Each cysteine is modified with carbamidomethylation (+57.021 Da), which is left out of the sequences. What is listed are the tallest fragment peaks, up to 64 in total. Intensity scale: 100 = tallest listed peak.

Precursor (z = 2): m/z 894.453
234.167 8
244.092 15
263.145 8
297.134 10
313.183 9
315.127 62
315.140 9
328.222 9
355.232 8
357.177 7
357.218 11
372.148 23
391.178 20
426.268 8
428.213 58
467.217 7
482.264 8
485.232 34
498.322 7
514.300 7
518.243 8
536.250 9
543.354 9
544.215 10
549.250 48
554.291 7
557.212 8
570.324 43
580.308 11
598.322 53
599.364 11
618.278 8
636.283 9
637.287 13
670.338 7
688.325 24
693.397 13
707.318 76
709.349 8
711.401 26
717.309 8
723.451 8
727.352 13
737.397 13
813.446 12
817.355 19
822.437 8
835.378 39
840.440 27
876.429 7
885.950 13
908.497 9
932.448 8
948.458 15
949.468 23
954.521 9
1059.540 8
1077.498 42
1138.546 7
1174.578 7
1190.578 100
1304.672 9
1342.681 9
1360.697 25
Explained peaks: y3 +EDK at 391.18 | y5 +GT at 549.25 | y6 +S at 636.28 | y7 +A at 707.32 | y8 +Q at 835.38 | y9 +L at 948.46 | y10 +E at 1077.50 | y11 +L at 1190.58 | y13 +GI at 1360.70 | y14 2+ +I at 737.40 | b3 +GDA at 244.09 | b4 +A at 315.13 | b5 +I at 428.21 | b6 +G at 485.23 | b7 +I at 598.32 | b8 +L at 711.40 | b9 +E at 840.44 | y6-H2O at 618.28 | y8-H2O at 817.36 | y13-H2O at 1342.68 | b6-H2O at 467.22 | b7-H2O at 580.31 | b8-H2O at 693.40 | b9-H2O at 822.44 | a7 at 570.32 | precursor-NH3 2+ at 885.95 | internal-LQA at 313.18 | internal-AIGI at 355.23
Interpretation: GDAAIGILELQASGTEDK, 99%
PTMs: none
Elemental formula: C75H126N20O30
Calculated monoisotopic mass: 1786.8949 Da
Neutral mass: 1786.891 Da
Order not shown by the fragments: G1-A3, G14-T15, E16-K18

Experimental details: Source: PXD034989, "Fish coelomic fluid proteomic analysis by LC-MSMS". Proteins were subjected to digestion with trypsin. Spectrometer: timsTOF Pro.